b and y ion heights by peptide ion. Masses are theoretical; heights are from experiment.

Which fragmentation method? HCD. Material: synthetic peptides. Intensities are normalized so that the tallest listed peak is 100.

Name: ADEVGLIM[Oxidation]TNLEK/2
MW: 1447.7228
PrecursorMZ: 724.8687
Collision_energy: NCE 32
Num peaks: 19
147.113 6 y1
187.071 70 b2
276.155 6 y2
316.114 92 b3
389.239 6 y3
415.182 8 b4
432.728 5 y7²⁺
472.204 8 b5
489.270 1 y8²⁺
503.282 12 y4
585.288 7 b6
604.330 23 y5
698.372 1 b7
751.365 42 y6
864.450 48 y7
977.534 17 y8
1034.555 100 y9
1133.623 16 y10
1262.666 3 y11

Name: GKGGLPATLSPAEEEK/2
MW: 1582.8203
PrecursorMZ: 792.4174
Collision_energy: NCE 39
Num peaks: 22
147.113 17 y1
186.124 39 b2
243.145 9 b3
276.155 16 y2
300.167 18 b4
405.198 14 y3
413.251 21 b5
510.303 1 b6
534.241 18 y4
581.341 2 b7
605.278 10 y5
682.388 3 b8
702.330 100 y6
789.362 38 y7
795.472 2 b9
882.504 2 b10
902.447 7 y8
1003.494 10 y9
1050.594 1 b12
1074.531 6 y10
1171.584 26 y11
1398.711 1 y14

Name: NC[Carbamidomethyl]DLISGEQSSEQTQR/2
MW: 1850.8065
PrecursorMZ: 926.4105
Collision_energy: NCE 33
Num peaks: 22
175.119 8 y1
275.081 45 b2
303.178 5 y2
390.108 83 b3
404.225 8 y3
503.192 46 b4
532.284 10 y4
616.276 6 b5
618.776 1 y11²⁺
661.326 5 y5
675.318 1 y12²⁺
703.308 2 b6
748.358 10 y6
835.390 17 y7
889.372 1 b8
963.449 18 y8
1092.492 8 y9
1149.513 35 y10
1236.545 100 y11
1349.629 31 y12
1462.713 7 y13
1577.740 8 y14